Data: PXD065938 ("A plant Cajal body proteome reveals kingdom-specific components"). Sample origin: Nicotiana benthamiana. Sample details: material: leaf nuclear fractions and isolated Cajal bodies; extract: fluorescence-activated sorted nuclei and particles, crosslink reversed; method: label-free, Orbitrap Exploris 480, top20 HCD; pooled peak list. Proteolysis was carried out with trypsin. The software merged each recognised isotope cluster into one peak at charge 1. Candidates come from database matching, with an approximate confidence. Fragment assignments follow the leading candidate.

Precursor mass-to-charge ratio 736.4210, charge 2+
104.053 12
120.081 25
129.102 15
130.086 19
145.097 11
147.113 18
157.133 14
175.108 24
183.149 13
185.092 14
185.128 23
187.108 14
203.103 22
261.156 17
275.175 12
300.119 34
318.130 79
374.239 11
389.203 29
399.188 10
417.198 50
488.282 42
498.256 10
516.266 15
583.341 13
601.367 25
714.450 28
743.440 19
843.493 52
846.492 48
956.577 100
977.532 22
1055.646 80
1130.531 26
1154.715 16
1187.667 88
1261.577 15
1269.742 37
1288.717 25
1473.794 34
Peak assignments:
| m/z | ion |
|---|---|
| 147.113 | y1 |
| 261.156 | y2 |
| 374.239 | y3 |
| 488.282 | y4 |
| 601.367 | y5 |
| 714.450 | y6 |
| 1055.646 | y9 |
| 1154.715 | y10 |
| 1269.742 | y11 |
| 203.103 | b2 |
| 318.130 | b3 |
| 417.198 | b4 |
| 129.102 | y1-H2O |
| 130.086 | y1-NH3 |
| 185.092 | b2-H2O |
| 300.119 | b3-H2O |
| 399.188 | b4-H2O |
| 175.108 | a2 |
| 389.203 | a4 |
Proposed peptides:
#1 TTDVILDILNLNK: 0.75
#2 something unlisted: 0.25
Measured neutral mass: 1470.827 Da